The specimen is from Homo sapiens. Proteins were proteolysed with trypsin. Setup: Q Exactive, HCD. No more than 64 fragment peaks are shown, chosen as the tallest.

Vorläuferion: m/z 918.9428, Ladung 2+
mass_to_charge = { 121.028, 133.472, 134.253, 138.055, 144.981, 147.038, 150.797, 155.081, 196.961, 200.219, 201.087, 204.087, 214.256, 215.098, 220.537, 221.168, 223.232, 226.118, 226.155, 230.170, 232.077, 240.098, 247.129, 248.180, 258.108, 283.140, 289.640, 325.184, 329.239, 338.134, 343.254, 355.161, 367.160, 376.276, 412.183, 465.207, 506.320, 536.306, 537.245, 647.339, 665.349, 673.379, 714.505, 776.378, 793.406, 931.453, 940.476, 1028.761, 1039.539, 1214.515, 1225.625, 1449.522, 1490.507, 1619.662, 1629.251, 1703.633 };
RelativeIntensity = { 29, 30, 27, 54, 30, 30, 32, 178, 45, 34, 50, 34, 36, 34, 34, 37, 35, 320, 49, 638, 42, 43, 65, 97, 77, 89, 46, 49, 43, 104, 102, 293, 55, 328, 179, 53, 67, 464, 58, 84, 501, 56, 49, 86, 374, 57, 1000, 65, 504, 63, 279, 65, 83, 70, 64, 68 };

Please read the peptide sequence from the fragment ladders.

Given a precursor m/z of 918.9428 and a charge of 2+, the neutral mass equals 1835.871 Da.

From a start of water plus a proton (19.018), the y ions read from the C-terminal end:
y1 376.276: +357.258 = K(+229.16)
y2 536.306: +160.030 = C(+57.02)
y3 665.349: +129.043 = E
y4 793.406: +128.057 = Q
y5 940.476: +147.070 = F
y6 1039.539: +99.063 = V
y7 1225.625: +186.086 = W
From the last y ion to the intact peptide (MH+): 611.25 = a stretch of undetermined residues

b series, reading in from the N-terminus, initial value a proton (1.007):
b2 201.087: +200.080 = a gap consistent with A + E
b3 258.108: +57.021 = G
b4 355.161: +97.053 = P

Between the cleavages of b 355.161 and y 1225.625, by the precursor mass: 257.10 = a gap consistent with A + W, or C(+57.02) + P, or E + Q

So far the sequence reads [200.080 Da]GP[257.10 Da]WVFQEC[Carbamidomethyl]K[TMT6plex], with masses in place of the unread parts.

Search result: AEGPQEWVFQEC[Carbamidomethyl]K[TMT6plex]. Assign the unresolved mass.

200.080 Da is AE, whose residues add up to 200.080.
257.10 Da is QE, whose residues add up to 257.101.
Whole peptide: calculated 1835.872 Da, measured 1835.871.

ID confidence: 99%
Marked peaks: GP internal 155.081, b(2)+ 201.087, PQ internal 226.118, intact tag 230.170, b(3)-H2O+ 240.098, b(3)+ 258.108, GPQ internal 283.140, b(4)+ 355.161, y(1)+ 376.276, EGPQ internal 412.183, b(5)-H2O+ 465.207, y(2)+ 536.306, y(3)-H2O+ 647.339, y(3)+ 665.349, y(4)-NH3+ 776.378, y(4)+ 793.406, y(5)+ 940.476, y(6)+ 1039.539, y(7)+ 1225.625